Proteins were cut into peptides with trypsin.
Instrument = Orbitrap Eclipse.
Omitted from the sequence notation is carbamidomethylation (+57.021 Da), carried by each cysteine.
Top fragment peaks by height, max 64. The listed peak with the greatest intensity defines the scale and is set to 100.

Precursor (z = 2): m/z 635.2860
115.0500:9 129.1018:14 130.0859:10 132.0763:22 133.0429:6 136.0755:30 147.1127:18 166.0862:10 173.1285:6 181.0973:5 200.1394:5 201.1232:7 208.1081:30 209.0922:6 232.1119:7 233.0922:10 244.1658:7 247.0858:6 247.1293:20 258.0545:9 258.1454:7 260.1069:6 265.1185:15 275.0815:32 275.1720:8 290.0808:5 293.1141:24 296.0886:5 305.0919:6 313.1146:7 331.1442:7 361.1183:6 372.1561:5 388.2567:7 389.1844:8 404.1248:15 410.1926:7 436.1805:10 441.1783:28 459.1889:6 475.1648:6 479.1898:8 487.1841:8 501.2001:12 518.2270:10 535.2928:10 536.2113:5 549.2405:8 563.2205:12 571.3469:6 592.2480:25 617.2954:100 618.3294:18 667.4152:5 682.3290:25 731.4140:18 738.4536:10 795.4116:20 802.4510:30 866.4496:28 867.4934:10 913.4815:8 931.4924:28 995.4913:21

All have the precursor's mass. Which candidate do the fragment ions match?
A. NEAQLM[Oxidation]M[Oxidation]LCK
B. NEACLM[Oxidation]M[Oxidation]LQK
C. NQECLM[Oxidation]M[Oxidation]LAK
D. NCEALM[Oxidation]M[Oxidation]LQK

Answer: D (NCEALM[Oxidation]M[Oxidation]LQK).

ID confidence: very strong, 99%
Explained peaks:
  129.1018 y1-H2O
  130.0859 y1-NH3
  133.0429 immonium C(cam)
  147.1127 y1
  247.0858 a2
  258.0545 b2-NH3
  258.1454 y2-NH3
  275.0815 b2
  275.1720 y2
  361.1183 internal-CEA
  388.2567 y3
  389.1844 internal-M[Oxidation]LQ
  404.1248 b3
  475.1648 b4
  535.2928 y4
  618.3294 y5-CH4SO
  682.3290 y5
  731.4140 y6-CH4SO
  795.4116 y6
  802.4510 y7-CH4SO
  866.4496 y7
  931.4924 y8-CH4SO
  995.4913 y8